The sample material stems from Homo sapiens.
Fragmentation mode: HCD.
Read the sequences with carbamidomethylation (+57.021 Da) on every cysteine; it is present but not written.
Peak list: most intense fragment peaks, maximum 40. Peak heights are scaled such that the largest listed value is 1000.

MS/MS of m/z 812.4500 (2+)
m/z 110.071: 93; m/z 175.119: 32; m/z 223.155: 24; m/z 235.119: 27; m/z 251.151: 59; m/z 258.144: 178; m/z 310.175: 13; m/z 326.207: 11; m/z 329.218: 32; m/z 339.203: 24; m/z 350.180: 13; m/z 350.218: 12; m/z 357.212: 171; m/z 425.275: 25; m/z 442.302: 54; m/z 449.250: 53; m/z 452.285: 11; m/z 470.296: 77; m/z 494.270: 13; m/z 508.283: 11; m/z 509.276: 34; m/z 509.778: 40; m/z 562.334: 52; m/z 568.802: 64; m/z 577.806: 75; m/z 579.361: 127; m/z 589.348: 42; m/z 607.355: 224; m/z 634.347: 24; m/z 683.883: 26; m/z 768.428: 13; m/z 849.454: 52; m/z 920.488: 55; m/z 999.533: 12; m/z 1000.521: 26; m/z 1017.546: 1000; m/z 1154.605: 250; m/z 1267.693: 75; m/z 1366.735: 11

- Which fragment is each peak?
  immonium H 110.071
y1 175.119
internal LH-CO 223.155
internal HP 235.119
internal LH 251.151
b3 258.144
a4 329.218
b4-H2O 339.203
internal VLH 350.218
b4 357.212
a5 442.302
b5-H2O 452.285
b5 470.296
y9++ 509.276
y9++ isotope 509.778
y10++ 577.806
a6 579.361
b6-H2O 589.348
b6 607.355
y11++ 634.347
y12++ 683.883
y7 849.454
y8 920.488
y9-NH3 1000.521
y9 1017.546
y10 1154.605
y11 1267.693

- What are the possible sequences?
  * SGIVLHPAGYQNVLR, 99%

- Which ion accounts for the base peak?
  mz=1017.546; ion=y9; description=the last 9 residues (PAGYQNVLR), charge 1+

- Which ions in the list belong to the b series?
  b3, b4, b5 and b6.

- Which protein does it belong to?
  Protein FAM118B (FAM118B, Q9BPY3), residues 213 to 227.

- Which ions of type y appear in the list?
  y1, y7, y8, y9, y10, y11 and y12.